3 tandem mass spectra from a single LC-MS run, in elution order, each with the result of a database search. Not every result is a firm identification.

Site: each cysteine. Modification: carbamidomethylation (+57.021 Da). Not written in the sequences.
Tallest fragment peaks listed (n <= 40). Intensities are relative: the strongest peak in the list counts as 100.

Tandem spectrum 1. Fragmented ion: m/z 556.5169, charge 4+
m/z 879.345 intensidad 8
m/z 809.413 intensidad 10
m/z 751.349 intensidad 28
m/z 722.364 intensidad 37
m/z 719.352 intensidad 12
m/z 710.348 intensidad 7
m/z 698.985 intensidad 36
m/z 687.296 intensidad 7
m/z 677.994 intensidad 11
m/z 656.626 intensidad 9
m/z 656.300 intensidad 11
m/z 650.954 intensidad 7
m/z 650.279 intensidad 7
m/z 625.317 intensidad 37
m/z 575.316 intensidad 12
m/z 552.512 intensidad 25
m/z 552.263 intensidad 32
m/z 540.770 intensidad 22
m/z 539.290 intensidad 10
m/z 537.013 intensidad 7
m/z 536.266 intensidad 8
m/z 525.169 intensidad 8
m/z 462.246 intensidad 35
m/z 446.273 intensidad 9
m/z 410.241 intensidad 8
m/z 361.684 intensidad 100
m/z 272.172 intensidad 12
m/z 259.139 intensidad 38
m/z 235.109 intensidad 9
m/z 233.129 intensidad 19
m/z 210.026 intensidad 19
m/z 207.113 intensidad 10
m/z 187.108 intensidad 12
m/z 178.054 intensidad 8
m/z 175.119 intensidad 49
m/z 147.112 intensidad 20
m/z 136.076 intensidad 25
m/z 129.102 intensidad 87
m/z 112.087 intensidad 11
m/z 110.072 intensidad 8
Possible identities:
1. KKEDDM[+15.9949]ETKKDHPYTWR	90%
Peaks accounted for:
imm H	110.072
imm R-NH3	112.087
b2 2+	129.102
imm Y	136.076
y1	175.119
y5 2+	361.684
y3	462.246
precursor-NH3 4+	552.263
precursor-NH3 4+ M+1	552.512
y4	625.317
y15 3+	656.300
y16 3+	698.985
y5	722.364
b12 2+	751.349

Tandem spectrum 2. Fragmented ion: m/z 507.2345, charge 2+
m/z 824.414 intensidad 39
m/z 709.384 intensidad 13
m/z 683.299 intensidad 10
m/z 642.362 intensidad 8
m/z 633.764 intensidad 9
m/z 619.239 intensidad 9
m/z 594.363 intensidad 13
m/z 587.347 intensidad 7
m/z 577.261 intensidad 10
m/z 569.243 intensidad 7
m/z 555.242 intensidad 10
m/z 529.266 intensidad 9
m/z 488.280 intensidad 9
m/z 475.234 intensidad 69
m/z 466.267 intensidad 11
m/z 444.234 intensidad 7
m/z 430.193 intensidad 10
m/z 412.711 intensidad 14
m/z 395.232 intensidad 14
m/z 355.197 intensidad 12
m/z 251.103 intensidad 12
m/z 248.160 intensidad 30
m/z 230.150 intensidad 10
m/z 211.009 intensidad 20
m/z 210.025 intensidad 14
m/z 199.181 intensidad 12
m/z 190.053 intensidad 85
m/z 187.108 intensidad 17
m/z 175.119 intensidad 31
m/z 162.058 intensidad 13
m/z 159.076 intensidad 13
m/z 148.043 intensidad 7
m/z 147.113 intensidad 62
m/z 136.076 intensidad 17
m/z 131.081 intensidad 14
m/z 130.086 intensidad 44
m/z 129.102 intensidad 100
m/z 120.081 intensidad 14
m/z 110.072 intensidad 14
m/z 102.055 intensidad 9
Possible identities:
1. [+42.0106]-M[+15.9949]DDKAFTK	99%
Peaks accounted for:
imm F	120.081
y1-H2O	129.102
y1-NH3	130.086
y1	147.113
a1	162.058
b1	190.053
y2-H2O	230.150
y2	248.160
y6 2+	355.197
y3	395.232
y7 2+	412.711
internal DDKA	430.193
y4	466.267
precursor-CH4SO 2+	475.234
b5-CH4SO	555.242
y5	594.363
b5	619.239
y6	709.384
y7	824.414

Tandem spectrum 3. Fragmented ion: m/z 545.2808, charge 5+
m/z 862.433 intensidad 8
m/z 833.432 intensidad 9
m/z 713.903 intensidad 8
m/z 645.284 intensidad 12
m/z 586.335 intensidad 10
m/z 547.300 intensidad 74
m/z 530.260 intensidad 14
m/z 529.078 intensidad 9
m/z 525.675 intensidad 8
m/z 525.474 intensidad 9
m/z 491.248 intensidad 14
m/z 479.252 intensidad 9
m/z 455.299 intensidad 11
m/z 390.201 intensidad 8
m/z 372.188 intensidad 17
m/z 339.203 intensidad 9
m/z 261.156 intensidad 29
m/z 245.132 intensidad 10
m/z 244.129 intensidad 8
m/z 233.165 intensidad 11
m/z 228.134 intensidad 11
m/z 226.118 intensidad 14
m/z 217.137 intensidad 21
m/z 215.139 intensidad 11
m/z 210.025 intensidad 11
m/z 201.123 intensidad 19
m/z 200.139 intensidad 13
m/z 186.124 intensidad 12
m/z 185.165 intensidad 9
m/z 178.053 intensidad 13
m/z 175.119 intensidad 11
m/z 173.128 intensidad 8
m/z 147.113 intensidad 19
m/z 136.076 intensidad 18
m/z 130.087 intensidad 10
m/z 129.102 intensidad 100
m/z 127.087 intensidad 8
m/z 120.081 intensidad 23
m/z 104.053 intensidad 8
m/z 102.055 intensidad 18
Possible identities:
1. KLNVTEQEKIDKLMIEM[+15.9949]DGTENK	50%
2. KLNVTEQEKIDKLM[+15.9949]IEMDGTENK	40%
Peaks accounted for (top candidate):
imm E	102.055
imm M	104.053
y1-H2O	129.102
y1-NH3	130.087
y1	147.113
y2-NH3	244.129
y2	261.156
b3-NH3	339.203
y3-H2O	372.188
y3	390.201
b4	455.299
y4	491.248
y5-H2O	530.260
y6-H2O	645.284
b12 2+	713.903

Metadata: In terms of species, the sample is from Homo sapiens. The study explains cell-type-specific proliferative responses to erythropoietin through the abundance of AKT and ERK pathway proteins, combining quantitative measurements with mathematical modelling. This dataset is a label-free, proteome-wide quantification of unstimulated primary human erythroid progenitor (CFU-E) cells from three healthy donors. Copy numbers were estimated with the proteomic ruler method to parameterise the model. Recorded for this sample: strain: primary erythroid progenitor (CFU-E) cells; material: whole cell lysate; clinical group: healthy donor; treatment: unstimulated, growth factor deprived; method: label-free LC-MS/MS, Q Exactive. Enzyme used for proteolysis: trypsin. Fragmentation type: HCD.